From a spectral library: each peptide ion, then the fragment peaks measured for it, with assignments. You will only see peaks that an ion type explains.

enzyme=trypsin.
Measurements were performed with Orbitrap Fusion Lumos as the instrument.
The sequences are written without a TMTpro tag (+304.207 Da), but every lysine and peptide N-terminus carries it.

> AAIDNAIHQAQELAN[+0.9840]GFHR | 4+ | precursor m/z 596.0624
110.071	260	immonium H
175.119	213	y1
230.077	59	internal-DN
258.637	76	y4²⁺
266.124	137	internal-HQ
295.151	76	y2-NH3
312.177	176	y2
316.150	85	y5²⁺
337.162	61	internal-HQA
351.669	59	y6²⁺
376.251	222	b1
447.288	750	b2
459.245	74	y3
465.220	102	internal-HQAQ
499.240	61	y4-NH3
516.267	903	y4
555.814	307	b8²⁺
560.372	265	b3
619.843	635	b9²⁺
631.293	781	y5
646.850	100	b10-NH3²⁺
655.362	613	b10²⁺
675.399	374	b4
702.330	999	y6
719.391	528	b11²⁺
775.400	120	b12-NH3²⁺
783.912	587	b12²⁺
789.441	131	b5
815.414	210	y7
860.478	373	b6
944.456	110	y8
973.563	427	b7
1143.555	64	y10
Confidence in the match: 99%

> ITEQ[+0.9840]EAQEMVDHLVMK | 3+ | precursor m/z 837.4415
110.071	346	immonium H
258.108	126	internal-QE
305.214	140	cleaved tag
418.298	428	b1
451.319	648	y1
582.359	966	y2
648.390	198	b3
681.428	999	y3
777.430	310	b4
794.512	468	y4
831.772	140	precursor-NH3³⁺
858.906	240	b12²⁺
859.407	455	b12²⁺ isotope
906.470	444	b5
915.446	223	b13²⁺
915.950	284	b13²⁺ isotope
931.575	169	y5
964.986	125	b14²⁺
977.508	357	b6
1046.597	181	y6
1105.575	197	b7
1145.671	108	y7
1234.606	327	b8
1365.649	119	b9
1579.743	284	b11
1580.747	328	b11 isotope
Confidence in the match: 99%

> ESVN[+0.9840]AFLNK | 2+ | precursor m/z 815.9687
305.214	173	cleaved tag
406.261	127	a1
434.256	622	b1
451.319	558	y1
521.288	291	b2
565.363	324	y2
592.358	146	a3
620.357	417	b3
678.444	244	y3
735.381	999	b4
806.419	204	b5
806.962	97	precursor-H2O²⁺
825.515	348	y4
896.551	845	y5
925.489	105	a6
953.487	262	b6
1011.579	613	y6
1066.570	212	b7
1180.616	148	b8
1197.677	146	y8
Confidence in the match: 99%